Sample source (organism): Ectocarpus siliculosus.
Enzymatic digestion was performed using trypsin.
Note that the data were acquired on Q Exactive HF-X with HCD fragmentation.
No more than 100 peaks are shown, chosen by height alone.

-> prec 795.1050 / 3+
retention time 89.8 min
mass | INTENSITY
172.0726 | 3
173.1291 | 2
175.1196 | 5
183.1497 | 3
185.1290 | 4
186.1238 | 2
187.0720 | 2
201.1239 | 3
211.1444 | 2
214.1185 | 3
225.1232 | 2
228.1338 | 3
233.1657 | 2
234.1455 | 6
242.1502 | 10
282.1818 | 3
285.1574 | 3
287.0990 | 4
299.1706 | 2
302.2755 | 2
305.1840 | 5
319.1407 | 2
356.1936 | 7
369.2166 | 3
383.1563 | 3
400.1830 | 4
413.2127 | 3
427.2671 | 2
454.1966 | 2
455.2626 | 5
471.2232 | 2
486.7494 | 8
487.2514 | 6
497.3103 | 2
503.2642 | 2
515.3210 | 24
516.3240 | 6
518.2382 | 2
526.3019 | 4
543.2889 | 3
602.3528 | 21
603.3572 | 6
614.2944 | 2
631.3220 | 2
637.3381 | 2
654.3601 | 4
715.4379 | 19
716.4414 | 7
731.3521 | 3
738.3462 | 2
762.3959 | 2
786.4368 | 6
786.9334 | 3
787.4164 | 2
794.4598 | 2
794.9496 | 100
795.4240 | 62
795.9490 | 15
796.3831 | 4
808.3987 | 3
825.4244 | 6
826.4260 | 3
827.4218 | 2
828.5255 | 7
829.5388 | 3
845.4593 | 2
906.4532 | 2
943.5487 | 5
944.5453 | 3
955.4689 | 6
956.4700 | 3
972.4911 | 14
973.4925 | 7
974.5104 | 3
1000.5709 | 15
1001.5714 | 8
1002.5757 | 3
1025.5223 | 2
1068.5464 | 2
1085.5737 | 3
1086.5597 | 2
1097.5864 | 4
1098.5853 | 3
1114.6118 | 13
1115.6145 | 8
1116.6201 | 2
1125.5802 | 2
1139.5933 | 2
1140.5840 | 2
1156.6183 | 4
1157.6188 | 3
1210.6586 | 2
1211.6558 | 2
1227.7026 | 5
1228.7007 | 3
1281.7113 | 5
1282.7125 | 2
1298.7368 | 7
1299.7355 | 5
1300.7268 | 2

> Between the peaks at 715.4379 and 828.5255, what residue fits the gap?
Peak-to-peak difference 113.0876; matches leucine or isoleucine (L/I), residue mass 113.0841.

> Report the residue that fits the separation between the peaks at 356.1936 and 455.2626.
Between the peaks lies a gap of 99.0690, matching valine (V), for which the residue mass is 99.0684.

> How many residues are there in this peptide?
A total of 23 residues.

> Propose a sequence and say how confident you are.
LQNVAQGNFIALNGDILSPLASK [confident]

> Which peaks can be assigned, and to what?
172.0726: internal GN | 183.1497: internal PL-CO | 185.1290: internal IA | 186.1238: internal NV-CO | 201.1239: y4-NH3++ | 211.1444: internal PL | 214.1185: internal NV | 225.1232: b2-NH3 | 228.1338: internal LN | 234.1455: y2 | 242.1502: b2 | 282.1818: internal PLA | 285.1574: internal NVA | 287.0990: internal NGD | 299.1706: internal VAQ | 305.1840: y3 | 319.1407: internal GNF | 356.1936: b3 | 369.2166: internal SPLA | 400.1830: internal LNGD | 413.2127: internal QNVA | 427.2671: a4 | 455.2626: b4 | 497.3103: y5-H2O | 515.3210: y5 | 516.3240: y5 isotope | 526.3019: b5 | 602.3528: y6 | 603.3572: y6 isotope | 637.3381: b6-NH3 | 654.3601: b6 | 715.4379: y7 | 716.4414: y7 isotope | 808.3987: b8-NH3 | 825.4244: b8 | 826.4260: b8 isotope | 827.4218: b8 2nd isotope | 828.5255: y8 | 943.5487: y9 | 944.5453: y9 isotope | 955.4689: b9-NH3 | 956.4700: b9-NH3 isotope | 972.4911: b9 | 973.4925: b9 isotope | 1000.5709: y10 | 1001.5714: y10 isotope | 1002.5757: y10 2nd isotope | 1068.5464: b10-NH3 | 1085.5737: b10 | 1097.5864: y11-NH3 | 1098.5853: y11-NH3 isotope | 1114.6118: y11 | 1115.6145: y11 isotope | 1116.6201: y11 2nd isotope | 1139.5933: b11-NH3 | 1156.6183: b11 | 1157.6188: b11 isotope | 1227.7026: y12 | 1228.7007: y12 isotope | 1281.7113: y13-NH3 | 1282.7125: y13-NH3 isotope | 1298.7368: y13 | 1299.7355: y13 isotope

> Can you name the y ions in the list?
y2, y3, y5, y6, y7, y8, y9, y10, y11, y12 and y13.

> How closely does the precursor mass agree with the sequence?
With a calculated m/z of 795.1042, the error comes to +1.0 ppm.

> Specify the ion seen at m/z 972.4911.
That's b9 at m/z 972.4911, in other words the first 9 residues (LQNVAQGNF), charge 1+.